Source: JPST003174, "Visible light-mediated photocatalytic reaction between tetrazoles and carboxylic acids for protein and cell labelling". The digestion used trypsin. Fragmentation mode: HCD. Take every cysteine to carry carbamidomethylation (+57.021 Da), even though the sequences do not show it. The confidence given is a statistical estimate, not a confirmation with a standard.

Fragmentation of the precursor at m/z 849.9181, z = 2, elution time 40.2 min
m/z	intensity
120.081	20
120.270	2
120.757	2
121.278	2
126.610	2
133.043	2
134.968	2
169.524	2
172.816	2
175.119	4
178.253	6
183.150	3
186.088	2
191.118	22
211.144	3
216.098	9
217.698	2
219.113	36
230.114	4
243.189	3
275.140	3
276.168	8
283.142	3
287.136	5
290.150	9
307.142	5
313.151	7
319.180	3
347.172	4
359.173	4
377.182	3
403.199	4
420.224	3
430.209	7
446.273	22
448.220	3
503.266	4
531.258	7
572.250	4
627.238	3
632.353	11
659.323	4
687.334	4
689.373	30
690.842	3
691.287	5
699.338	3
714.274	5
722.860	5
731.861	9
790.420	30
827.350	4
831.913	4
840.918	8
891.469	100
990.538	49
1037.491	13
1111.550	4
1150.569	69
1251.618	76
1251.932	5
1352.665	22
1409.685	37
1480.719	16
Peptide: FAAGTTCVTTGWGLTR
Certainty: almost certain, 99%
Theoretical neutral mass: 1697.8195 Da
Mass error: +1.2 ppm
Cleavages seen: 13 of 15
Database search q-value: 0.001
Order not shown by the fragments: F1-A2, G13-L14
Peak identities: 120.081 [F immonium], 133.043 [C(cam) immonium], 175.119 [y(1)], 191.118 [a(2)], 219.113 [b(2)], 230.114 [int(AGT)], 276.168 [y(2)], 290.150 [b(3)], 319.180 [a(4)], 347.172 [b(4)], 420.224 [a(5)], 430.209 [b(5)-18], 446.273 [y(4)], 448.220 [b(5)], 531.258 [b(6)-18], 632.353 [y(5)], 689.373 [y(6)], 691.287 [b(7)-18], 731.861 [y(14)-18^2], 790.420 [y(7)], 840.918 [prec-18^2], 891.469 [y(8)], 990.538 [y(9)], 1150.569 [y(10)], 1251.618 [y(11)], 1352.665 [y(12)], 1409.685 [y(13)], 1480.719 [y(14)]